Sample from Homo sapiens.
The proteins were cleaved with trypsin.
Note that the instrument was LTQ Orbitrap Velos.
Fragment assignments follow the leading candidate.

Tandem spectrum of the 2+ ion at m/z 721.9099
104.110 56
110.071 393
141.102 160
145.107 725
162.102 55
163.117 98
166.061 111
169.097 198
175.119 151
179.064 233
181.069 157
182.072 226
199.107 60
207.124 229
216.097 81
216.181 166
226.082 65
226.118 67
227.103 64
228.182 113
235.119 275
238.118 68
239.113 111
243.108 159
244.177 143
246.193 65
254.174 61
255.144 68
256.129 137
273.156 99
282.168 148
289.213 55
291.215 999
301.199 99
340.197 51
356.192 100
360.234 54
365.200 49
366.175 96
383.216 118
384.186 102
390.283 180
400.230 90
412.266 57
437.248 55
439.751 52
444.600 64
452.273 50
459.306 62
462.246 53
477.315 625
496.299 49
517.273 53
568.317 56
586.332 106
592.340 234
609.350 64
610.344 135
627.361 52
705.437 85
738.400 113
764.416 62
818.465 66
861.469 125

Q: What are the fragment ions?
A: 110.071 -> immonium H | 145.107 -> intact tag | 254.174 -> a1+ | 282.168 -> b1+ | 291.215 -> y1+ | 356.192 -> int LNQ | 383.216 -> b2+ | 390.283 -> y2+ | 459.306 -> y3-H2O+ | 477.315 -> y3+ | 496.299 -> b3+ | 592.340 -> y4+ | 610.344 -> b4+ | 738.400 -> b5+

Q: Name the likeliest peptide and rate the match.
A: (+144.10)-HTLNQIDSVK(+144.10)
Chance of being right: 99%